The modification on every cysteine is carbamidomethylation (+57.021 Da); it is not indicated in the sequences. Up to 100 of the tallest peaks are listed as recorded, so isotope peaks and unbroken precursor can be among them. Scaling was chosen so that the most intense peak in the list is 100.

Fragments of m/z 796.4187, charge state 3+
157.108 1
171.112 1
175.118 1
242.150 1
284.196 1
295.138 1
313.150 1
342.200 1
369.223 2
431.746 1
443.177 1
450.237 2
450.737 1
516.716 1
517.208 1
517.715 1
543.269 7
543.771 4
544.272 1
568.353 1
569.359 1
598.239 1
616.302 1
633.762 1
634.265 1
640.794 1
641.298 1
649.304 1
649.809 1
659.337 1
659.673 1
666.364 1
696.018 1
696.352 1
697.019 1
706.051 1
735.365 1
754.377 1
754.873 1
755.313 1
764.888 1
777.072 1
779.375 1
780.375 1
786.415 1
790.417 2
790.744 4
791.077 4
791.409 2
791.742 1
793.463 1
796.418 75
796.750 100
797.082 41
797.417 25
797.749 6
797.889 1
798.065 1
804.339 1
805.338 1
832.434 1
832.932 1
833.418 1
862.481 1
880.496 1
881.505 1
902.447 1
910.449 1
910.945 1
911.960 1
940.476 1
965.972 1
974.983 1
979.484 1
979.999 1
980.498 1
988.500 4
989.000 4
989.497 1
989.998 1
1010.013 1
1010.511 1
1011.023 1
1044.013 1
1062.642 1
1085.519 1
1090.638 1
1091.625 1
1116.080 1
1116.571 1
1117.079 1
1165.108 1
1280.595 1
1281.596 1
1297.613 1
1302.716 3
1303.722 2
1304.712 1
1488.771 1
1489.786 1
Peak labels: 175.12 [y(1)], 369.22 [y(3)], 342.20 [y(6)++], 450.24 [y(8)++], 1085.52 [y(10)], 543.27 [y(10)++], 1297.61 [y(12)], 649.30 [y(12)++], 754.38 [y(14)++], 833.42 [y(16)++], 910.45 [y(18)++], 1116.08 [y(22)++], 568.35 [b(5)], 793.46 [b(8)], 880.50 [b(9)], 1090.64 [b(11)], 1302.72 [b(13)], 1488.77 [b(15)], 1010.01 [b(20)++], 157.11 [y(1)-H2O], 666.36 [y(6)-NH3], 1280.60 [y(12)-NH3], 640.79 [y(12)-NH3++], 965.97 [y(19)-NH3++], 862.48 [b(9)-H2O], 431.75 [b(9)-H2O++], 1062.64 [a(11)], 790.42 [precursor-H2O+++], 790.74 [precursor-NH3+++], 796.42 [precursor+++], 171.11 [AV internal], 242.15 [LQ internal], 284.20 [AVL internal], 313.15 [PGAS internal], 450.74 [y(8)++ isotope], 543.77 [y(10)++ isotope], 544.27 [y(10)++ 2nd isotope], 569.36 [b(5) isotope], 641.30 [y(12)-NH3++ isotope], 649.81 [y(12)++ isotope], 754.87 [y(14)++ isotope], 791.08 [precursor-NH3+++ isotope], 791.41 [precursor-NH3+++ 2nd isotope], 791.74 [precursor-NH3+++ 3rd isotope], 796.75 [precursor+++ isotope], 797.08 [precursor+++ 2nd isotope], 797.42 [precursor+++ 3rd isotope], 881.51 [b(9) isotope], 910.95 [y(18)++ isotope], 1010.51 [b(20)++ isotope], 1281.60 [y(12)-NH3 isotope], 1303.72 [b(13) isotope], 1489.79 [b(15) isotope]
Top hit: RAVLQPGASPLPDGESEASRPPR
Match confidence: 99%
Formula: C101H167N33O34
Mass error: -0.4 ppm
Cleavages seen: 11 of 22
Protein match: Brevican core protein (BCAN, Q96GW7)
Location: 512-534

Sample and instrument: Species sampled: Homo sapiens. Fragmentation | HCD.